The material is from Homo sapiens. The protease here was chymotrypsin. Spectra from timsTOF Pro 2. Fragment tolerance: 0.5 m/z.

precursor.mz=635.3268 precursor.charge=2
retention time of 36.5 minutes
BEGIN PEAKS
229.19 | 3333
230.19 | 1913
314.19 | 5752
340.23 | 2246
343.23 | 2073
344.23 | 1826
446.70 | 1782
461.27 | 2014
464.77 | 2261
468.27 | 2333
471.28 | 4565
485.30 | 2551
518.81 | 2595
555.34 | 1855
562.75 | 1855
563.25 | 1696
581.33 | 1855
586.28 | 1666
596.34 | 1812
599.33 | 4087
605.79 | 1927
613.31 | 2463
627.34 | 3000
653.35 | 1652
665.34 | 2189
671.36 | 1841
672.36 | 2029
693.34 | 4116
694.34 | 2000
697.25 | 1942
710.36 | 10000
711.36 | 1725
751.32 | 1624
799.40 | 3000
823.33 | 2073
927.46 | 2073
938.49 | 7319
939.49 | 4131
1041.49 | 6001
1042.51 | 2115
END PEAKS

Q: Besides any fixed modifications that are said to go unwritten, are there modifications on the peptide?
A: No modification to report.

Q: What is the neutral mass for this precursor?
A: M = (m/z − 1.00728) × 2 = 1268.639 Da.

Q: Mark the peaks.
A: y2+ at 229.19; y3+ at 343.23; y4+ at 471.28; y5+ at 599.33; y8+ at 938.49; b6+ at 671.36; b7+ at 799.40; b8+ at 927.46; b9+ at 1041.49; y5-H2O+ at 581.33; b3-H2O+ at 314.19; b6-H2O+ at 653.35; y8+ isotope at 939.49; b9+ isotope at 1042.51

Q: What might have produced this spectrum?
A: MSLPELQQNPL 99%

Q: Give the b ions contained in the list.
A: b6, b7, b8 and b9.

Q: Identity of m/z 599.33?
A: What appears at m/z 599.33 is y5+, namely the last 5 residues (QQNPL), charge 1+.

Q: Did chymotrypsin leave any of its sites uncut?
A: Yes: after L6 (1 in all).